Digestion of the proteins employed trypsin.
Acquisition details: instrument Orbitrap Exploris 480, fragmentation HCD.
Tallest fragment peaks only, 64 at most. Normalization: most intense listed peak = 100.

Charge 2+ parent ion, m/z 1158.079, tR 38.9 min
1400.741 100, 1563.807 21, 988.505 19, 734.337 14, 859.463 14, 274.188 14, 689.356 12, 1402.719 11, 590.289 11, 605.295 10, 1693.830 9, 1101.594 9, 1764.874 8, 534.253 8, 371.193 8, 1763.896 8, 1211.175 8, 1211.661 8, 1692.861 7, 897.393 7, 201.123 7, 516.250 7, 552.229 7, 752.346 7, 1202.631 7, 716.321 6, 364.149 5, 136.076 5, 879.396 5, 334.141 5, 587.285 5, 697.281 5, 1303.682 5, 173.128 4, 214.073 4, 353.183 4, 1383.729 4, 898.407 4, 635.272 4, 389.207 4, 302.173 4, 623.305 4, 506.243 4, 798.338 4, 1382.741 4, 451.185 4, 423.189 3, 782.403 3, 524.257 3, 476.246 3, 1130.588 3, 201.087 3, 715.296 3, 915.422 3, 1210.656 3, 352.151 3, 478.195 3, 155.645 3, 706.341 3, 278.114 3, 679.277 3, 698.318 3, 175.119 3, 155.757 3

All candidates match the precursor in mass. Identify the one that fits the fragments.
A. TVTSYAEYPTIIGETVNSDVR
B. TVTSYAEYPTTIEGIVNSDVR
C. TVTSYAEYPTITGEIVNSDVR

B; TVTSYAEYPTTIEGIVNSDVR. Tally of matched b and y ions: 18 for A, 21 for B and 19 for C.

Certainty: secure
Identified fragments:
* 136.076 = imm(Y)
* 173.128 = a2
* 175.119 = y1
* 201.087 = AE internal
* 201.123 = b2
* 274.188 = y2
* 302.173 = b3
* 334.141 = TSY-H2O internal
* 352.151 = TSY internal
* 364.149 = YAE internal
* 371.193 = b4-H2O
* 389.207 = b4
* 423.189 = TSYA internal
* 451.185 = SYAE internal
* 476.246 = y4
* 534.253 = b5-H2O
* 590.289 = y5
* 605.295 = b6-H2O
* 623.305 = b6
* 689.356 = y6
* 734.337 = b7-H2O
* 752.346 = b7
* 782.403 = y14 2+
* 859.463 = y8
* 897.393 = b8-H2O
* 915.422 = b8
* 988.505 = y9
* 1101.594 = y10
* 1202.631 = y11
* 1303.682 = y12
* 1382.741 = y13-H2O
* 1383.729 = y13-NH3
* 1400.741 = y13
* 1563.807 = y14
* 1692.861 = y15
* 1763.896 = y16